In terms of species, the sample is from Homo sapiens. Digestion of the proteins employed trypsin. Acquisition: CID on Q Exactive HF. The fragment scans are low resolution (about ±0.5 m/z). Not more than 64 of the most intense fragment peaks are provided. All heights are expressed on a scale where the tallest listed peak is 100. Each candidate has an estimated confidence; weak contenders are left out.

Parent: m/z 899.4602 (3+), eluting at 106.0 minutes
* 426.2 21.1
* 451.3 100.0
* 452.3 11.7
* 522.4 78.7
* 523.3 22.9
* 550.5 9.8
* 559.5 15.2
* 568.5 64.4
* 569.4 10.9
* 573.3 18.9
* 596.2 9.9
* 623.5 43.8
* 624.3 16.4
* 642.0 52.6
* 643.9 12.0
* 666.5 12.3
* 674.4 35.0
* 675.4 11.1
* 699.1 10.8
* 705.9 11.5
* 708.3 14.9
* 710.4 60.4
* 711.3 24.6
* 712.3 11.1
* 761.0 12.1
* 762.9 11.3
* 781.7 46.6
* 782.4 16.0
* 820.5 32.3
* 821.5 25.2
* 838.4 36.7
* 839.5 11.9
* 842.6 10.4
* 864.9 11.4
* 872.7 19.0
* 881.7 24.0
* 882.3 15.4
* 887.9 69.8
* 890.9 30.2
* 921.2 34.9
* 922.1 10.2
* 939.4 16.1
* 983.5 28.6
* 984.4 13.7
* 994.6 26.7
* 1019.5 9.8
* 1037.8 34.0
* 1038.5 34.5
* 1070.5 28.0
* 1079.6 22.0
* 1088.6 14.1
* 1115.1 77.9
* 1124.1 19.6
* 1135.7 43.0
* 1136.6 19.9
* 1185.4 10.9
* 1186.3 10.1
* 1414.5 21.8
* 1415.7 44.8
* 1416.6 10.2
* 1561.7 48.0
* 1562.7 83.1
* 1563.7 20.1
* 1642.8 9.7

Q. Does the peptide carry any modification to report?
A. Yes, it is modified: a TMTpro tag on K22.

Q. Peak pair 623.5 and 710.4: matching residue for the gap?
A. The distance between the peaks is 86.9, which fits the residue mass of serine (S), 87.0.

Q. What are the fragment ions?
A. 451.3 = y1, 522.4 = y2, 568.5 = y8^2+, 710.4 = y4, 642.0 = y9^2+, 1561.7 = b14, 781.7 = b14^2+, 623.5 = y3, 1135.7 = y8, 838.4 = y5, 921.2 = b17-H2O^2+, 1038.5 = y7, 1037.8 = b19^2+, 820.5 = b8, 983.5 = b9, 1070.5 = b10, 711.3 = y4 isotope, 523.3 = y2 isotope, 1414.5 = b13, 1136.6 = y8 isotope, 624.3 = y3 isotope, 939.4 = y14^2+, 708.3 = b13^2+, 984.4 = b9 isotope, 643.9 = b12^2+, 839.5 = y5 isotope, 452.3 = y1 isotope, 705.9 = y10^2+, 1185.4 = b11 or y19^2+, 699.1 = b13-H2O^2+

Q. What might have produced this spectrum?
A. {"TPQGPPEIYSDTQFPSLQSTAK[+304.2071]": "99%"}

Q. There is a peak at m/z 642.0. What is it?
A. The peak at m/z 642.0 is assigned to y9^2+, which represents the last 9 residues (FPSLQSTAK), charge 2+.

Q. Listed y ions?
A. y1, y2, y3, y4, y5, y7, y8, y9, y10 and y14.

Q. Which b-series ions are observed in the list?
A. b8, b9, b10, b12, b13, b14 and b19.